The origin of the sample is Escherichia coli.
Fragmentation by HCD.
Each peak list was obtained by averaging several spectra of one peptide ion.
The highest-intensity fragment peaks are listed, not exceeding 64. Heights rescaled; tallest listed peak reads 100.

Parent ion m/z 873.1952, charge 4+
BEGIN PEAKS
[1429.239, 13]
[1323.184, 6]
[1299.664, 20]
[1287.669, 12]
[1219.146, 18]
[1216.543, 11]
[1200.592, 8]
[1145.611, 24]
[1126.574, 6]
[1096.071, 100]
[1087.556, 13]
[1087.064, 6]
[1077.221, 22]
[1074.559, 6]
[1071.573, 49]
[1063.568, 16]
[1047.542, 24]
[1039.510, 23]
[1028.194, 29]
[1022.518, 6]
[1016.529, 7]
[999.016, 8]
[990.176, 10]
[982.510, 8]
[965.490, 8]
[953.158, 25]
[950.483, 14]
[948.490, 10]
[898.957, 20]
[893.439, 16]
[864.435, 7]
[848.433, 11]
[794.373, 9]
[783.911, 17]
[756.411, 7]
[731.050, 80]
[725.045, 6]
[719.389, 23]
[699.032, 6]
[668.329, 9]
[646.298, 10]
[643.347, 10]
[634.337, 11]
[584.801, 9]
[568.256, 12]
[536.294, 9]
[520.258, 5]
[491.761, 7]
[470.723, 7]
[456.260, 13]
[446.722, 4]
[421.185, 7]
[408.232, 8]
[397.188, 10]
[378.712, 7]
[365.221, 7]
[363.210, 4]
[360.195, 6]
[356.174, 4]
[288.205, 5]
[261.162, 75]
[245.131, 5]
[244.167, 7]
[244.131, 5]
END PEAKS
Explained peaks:
internal FP 245.131
b2 261.162
internal AHF 356.174
y7++ 378.712
b3 408.232
internal PDAH 421.185
y4 456.260
y9++ 491.761
internal FFPQ 520.258
internal PDAHF 568.256
y10++ 584.801
y11++ 634.337
internal PQPDAH 646.298
y13++ 719.389
y20+++ 731.050
y7 756.411
y14++ 783.911
y15++ 848.433
y16++ 898.957
y17++ 948.490
y26+++ 953.158
y9-NH3 965.490
y9 982.510
y18++ 999.016
y28+++ 1028.194
y19++ 1047.542
y29+++ 1077.221
y20-H2O++ 1087.064
y20-NH3++ 1087.556
y20++ 1096.071
y21++ 1145.611
b10 1200.592
y22++ 1219.146
y23++ 1287.669
b11 1299.664
y24++ 1323.184
y26++ 1429.239
Ranked matches:
- LFFPQPDAHFVPPTVTEEGIVWPEGSRPPSR, probability 99%
PTMs: none | Elemental formula: C163H237N41O45 | Order taken from the database: L1-F2, P4-Q5, P6-D7, G19-I20, P23-E24, G25-R27, P28-R31